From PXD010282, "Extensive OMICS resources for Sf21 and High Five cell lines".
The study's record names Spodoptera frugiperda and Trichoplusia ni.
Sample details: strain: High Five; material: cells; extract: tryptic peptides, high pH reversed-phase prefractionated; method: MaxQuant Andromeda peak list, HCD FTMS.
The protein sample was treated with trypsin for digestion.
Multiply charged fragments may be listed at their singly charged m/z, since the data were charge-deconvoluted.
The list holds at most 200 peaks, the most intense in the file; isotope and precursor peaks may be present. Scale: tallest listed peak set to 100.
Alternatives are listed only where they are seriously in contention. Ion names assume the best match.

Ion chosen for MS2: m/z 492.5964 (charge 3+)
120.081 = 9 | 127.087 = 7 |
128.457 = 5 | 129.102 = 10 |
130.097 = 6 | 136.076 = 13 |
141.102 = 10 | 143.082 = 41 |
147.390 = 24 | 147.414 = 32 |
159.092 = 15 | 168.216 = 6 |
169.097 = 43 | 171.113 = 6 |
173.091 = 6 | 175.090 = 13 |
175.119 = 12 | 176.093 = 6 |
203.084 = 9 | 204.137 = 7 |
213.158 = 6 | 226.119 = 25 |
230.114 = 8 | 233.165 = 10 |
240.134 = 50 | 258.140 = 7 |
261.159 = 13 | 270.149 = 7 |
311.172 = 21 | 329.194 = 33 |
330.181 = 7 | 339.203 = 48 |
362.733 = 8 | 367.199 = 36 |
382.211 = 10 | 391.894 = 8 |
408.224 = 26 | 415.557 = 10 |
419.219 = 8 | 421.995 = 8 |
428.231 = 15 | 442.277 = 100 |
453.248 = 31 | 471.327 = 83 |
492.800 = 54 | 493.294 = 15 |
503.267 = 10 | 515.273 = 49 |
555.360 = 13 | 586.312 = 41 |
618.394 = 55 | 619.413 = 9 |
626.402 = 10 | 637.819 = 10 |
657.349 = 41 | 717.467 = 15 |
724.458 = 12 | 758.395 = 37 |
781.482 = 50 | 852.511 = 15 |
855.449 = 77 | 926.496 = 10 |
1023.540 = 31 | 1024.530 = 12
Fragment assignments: 175.12 y1+, 329.19 y3+, 515.27 y4+, 258.14 y4++, 586.31 y5+, 657.35 y6+, 758.40 y7+, 855.45 y8+, 428.23 y8++, 926.50 y9+, 1023.54 y10+, 143.08 b2+, 311.17 b4+, 382.21 b5+, 453.25 b6+, 419.22 y8-H2O++, 503.27 y10-H2O++, 240.13 internal-AAP, 367.20 internal-PAPT, 408.22 internal-PAAPA, 159.09 immonium W
Call: AAAPAAPAPTAAWGPR (99%)
Elemental formula: C67H102N20O18; Error: -0.5 ppm; Explained intensity: 42%; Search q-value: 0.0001; Taxon: Trichoplusia ni; Order taken from the database: A3-P4, G14-P15